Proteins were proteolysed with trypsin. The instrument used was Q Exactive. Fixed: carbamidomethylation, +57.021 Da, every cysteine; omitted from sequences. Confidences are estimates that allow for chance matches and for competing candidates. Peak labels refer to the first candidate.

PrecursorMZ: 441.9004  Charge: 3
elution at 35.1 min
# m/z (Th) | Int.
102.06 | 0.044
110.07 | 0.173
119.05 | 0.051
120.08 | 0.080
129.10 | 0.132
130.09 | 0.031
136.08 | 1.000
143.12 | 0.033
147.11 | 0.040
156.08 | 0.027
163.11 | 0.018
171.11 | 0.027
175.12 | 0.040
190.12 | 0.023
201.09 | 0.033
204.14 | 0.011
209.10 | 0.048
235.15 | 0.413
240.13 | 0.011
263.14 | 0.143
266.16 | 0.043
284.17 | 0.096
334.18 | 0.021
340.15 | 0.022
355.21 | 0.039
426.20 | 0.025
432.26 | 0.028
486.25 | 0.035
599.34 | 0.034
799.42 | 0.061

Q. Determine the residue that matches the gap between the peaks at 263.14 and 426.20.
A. The residue mass of tyrosine (Y) is 163.06, which matches the gap of 163.06.

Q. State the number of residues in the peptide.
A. 11 residues in total.

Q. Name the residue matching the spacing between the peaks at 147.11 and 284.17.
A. Gap of 137.06 observed, consistent with residue mass 137.06 for histidine (H).

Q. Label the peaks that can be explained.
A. immonium E (102.06), immonium H (110.07), y1-H2O (129.10), y1-NH3 (130.09), immonium Y (136.08), internal VA-CO (143.12), y1 (147.11), internal VA (171.11), internal AE (201.09), internal AH (209.10), a2 (235.15), b2 (263.14), y2-H2O (266.16), y2 (284.17), internal YVA (334.18), internal MAH (340.15), y3 (355.21), b3 (426.20), y4 (486.25), y5 (599.34), y7 (799.42)

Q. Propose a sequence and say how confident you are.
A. YVYVAELMAHK
Confidence: 0.99